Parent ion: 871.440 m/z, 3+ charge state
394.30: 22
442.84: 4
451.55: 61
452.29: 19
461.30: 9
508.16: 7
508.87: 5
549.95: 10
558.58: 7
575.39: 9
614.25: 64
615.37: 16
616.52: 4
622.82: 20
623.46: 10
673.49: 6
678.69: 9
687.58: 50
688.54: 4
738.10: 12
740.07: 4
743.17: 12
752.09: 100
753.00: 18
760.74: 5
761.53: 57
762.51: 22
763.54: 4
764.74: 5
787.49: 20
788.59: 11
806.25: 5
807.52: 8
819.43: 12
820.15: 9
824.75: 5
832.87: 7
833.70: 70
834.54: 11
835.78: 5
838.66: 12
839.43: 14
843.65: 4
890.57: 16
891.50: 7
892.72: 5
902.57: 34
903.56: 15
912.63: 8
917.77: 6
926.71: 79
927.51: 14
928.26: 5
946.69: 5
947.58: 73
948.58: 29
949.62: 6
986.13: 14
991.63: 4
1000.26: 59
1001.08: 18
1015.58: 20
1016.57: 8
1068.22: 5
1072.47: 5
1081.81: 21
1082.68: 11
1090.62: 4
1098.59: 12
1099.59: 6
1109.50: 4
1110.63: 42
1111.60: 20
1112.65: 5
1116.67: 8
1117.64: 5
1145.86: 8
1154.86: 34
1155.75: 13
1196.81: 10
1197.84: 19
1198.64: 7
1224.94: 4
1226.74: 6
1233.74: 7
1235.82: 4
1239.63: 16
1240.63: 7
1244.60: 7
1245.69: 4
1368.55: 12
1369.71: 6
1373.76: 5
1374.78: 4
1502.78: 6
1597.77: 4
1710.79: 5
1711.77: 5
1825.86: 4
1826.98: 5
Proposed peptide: (+304.21)-RNPDDITQEEYGEFYK(+304.21)
Estimated probability: 99%
Calculated monoisotopic mass: 2611.3016 Da | Explained intensity: 68% | Bond coverage: 14 of 15 | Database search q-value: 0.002 | Peptide ends: one end was not made by the enzyme | Order not fixed by the main ion series: P3-D4
Assignments: 394.30 = b4^2; 451.55 = y1 or b5^2; 461.30 = b1; 575.39 = b2; 614.25 = y2 or b8-H2O^2; 622.82 = b8^2; 687.58 = b9^2; 743.17 = b10-H2O^2; 752.09 = b10^2; 761.53 = y3; 762.51 = y3 13C; 787.49 = b4; 788.59 = b4 13C; 833.70 = b11^2; 890.57 = y4; 891.50 = y4 13C; 902.57 = b5; 903.56 = b5 13C; 926.71 = b13^2; 947.58 = y5; 948.58 = y5 13C; 1000.26 = b14^2; 1015.58 = b6; 1016.57 = b6 13C; 1081.81 = b15^2; 1098.59 = b7-H2O; 1110.63 = y6; 1111.60 = y6 13C; 1116.67 = b7; 1117.64 = b7 13C; 1226.74 = b8-H2O; 1239.63 = y7; 1240.63 = y7 13C; 1244.60 = b8; 1245.69 = b8 13C; 1373.76 = b9; 1374.78 = b9 13C; 1502.78 = b10; 1597.77 = y10; 1710.79 = y11; 1711.77 = y11 13C; 1825.86 = y12; 1826.98 = y12 13C

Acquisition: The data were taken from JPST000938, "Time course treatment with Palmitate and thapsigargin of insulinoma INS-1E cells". The sample material stems from Rattus rattus. The sample: material: INS-1E insulinoma cells; strain: INS-1E. Digestion protease: trypsin. The instrument in this experiment was LTQ Orbitrap Velos; ions were fragmented by CID. The fragment scans are low resolution (about ±0.5 m/z).